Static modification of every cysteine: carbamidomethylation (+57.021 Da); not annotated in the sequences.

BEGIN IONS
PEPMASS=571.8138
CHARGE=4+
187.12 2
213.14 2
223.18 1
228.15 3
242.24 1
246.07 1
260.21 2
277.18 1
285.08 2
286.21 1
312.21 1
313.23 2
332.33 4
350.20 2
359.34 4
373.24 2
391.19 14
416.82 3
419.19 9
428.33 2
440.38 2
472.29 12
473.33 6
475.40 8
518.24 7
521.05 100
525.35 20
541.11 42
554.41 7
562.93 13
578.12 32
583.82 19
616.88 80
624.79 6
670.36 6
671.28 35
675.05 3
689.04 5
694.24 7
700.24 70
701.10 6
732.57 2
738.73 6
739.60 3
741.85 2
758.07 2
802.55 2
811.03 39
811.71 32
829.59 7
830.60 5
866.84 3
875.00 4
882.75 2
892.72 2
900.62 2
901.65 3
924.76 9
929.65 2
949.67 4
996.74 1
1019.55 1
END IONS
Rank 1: ADSYVQPFEIGKPIVSHVVAK
Confidence in the match: near certain
Precursor error: -0.1 ppm; Intensity explained: 49%; Bonds covered: 7 of 20; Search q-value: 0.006; Protein: Uncharacterized protein (NWMN_2091, A0A0H3KI57); Taxon: Staphylococcus aureus; Stretches of unproven order: A1-D2, P7-F8, E9-K12, P13-K21
Fragment assignments:
949.67: y9
475.40: y9(2+)
689.04: y13(2+)
811.03: y15(2+) +PF
541.11: y15(3+)
875.00: y16(2+) +Q
583.82: y16(3+)
924.76: y17(2+) +V
616.88: y17(3+)
671.28: y18(3+) +Y
700.24: y19(3+) +S
419.19: b4-18
518.24: b5-18

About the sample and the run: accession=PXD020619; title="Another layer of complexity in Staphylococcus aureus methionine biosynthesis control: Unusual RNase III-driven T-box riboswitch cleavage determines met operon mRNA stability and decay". The sample was sourced from Staphylococcus aureus subsp. aureus str. Newman. The digest was prepared with trypsin. Fragment m/z values are accurate only to about 0.5.